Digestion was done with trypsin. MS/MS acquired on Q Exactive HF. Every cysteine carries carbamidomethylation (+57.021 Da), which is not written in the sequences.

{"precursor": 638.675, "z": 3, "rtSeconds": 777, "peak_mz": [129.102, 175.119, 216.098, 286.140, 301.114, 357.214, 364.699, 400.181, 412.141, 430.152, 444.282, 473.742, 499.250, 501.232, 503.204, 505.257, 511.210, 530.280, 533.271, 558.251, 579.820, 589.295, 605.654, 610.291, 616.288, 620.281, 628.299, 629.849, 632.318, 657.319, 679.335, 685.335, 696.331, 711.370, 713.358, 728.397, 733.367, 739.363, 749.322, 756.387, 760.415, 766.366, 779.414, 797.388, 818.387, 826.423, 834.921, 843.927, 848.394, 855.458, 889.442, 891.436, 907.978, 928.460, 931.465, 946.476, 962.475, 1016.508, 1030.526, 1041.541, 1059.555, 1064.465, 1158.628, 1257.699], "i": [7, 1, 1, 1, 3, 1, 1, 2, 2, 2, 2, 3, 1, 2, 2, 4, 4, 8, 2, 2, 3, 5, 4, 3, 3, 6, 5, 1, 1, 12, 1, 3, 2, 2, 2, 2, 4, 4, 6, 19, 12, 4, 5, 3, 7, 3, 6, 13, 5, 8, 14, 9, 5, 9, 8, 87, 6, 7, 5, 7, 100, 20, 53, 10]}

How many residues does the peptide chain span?
A total of 17 residues.

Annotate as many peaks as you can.
444.282 = y4; 760.415 = y6; 946.476 = y8; 473.742 = y8²⁺; 1059.555 = y9; 530.280 = y9²⁺; 1158.628 = y10; 579.820 = y10²⁺; 1257.699 = y11; 779.414 = y14²⁺; 843.927 = y15²⁺; 907.978 = y16²⁺; 605.654 = y16³⁺; 357.214 = b3; 657.319 = b6; 756.387 = b7; 855.458 = b8; 129.102 = y1-H2O; 928.460 = y8-H2O; 1041.541 = y9-H2O; 834.921 = y15-H2O²⁺; 739.363 = b7-NH3; 728.397 = a7; 301.114 = int. GDQ; 400.181 = int. GDQV; 503.204 = int. GECR

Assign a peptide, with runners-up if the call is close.
1. VKEGDQVVIGECRPLSK, probability 0.99